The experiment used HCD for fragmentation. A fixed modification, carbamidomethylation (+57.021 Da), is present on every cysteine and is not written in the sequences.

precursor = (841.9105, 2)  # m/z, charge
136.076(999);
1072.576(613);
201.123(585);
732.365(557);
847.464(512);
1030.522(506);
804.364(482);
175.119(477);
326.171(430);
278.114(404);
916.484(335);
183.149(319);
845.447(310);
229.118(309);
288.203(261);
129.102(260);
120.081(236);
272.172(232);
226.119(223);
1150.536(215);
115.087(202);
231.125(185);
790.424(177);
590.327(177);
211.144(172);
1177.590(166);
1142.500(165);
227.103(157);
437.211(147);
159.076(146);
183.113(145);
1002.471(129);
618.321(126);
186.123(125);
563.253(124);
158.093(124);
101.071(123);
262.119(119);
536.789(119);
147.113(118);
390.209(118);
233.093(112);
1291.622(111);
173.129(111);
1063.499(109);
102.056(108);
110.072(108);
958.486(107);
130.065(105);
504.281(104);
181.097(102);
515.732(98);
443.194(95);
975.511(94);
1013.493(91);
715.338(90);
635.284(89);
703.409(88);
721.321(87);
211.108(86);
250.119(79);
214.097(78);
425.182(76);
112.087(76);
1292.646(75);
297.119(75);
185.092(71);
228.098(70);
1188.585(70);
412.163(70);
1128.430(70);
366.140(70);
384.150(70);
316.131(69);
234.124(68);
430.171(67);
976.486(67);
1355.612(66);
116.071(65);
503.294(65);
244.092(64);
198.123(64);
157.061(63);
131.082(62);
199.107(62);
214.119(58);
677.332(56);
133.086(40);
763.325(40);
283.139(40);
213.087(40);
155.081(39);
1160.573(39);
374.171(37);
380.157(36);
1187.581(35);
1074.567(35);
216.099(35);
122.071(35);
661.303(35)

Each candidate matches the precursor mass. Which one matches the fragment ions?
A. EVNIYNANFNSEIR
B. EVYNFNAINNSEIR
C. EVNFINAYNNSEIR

Final answer: B, EVYNFNAINNSEIR. Ion matches (b and y): 5 for A, 10 for B and 6 for C.

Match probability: 99%
Annotation: 175.119 y1 | 288.203 y2 | 504.281 y4 | 618.321 y5 | 732.365 y6 | 845.447 y7 | 916.484 y8 | 1030.522 y9 | 1177.590 y10 | 229.118 b2 | 158.093 y1-NH3 | 715.338 y6-NH3 | 1013.493 y9-NH3 | 1160.573 y10-NH3 | 211.108 b2-H2O | 374.171 b3-H2O | 635.284 b5-H2O | 102.056 a1 | 201.123 a2 | 425.182 int. YNF | 112.087 immonium R-NH3 | 120.081 immonium F | 136.076 immonium Y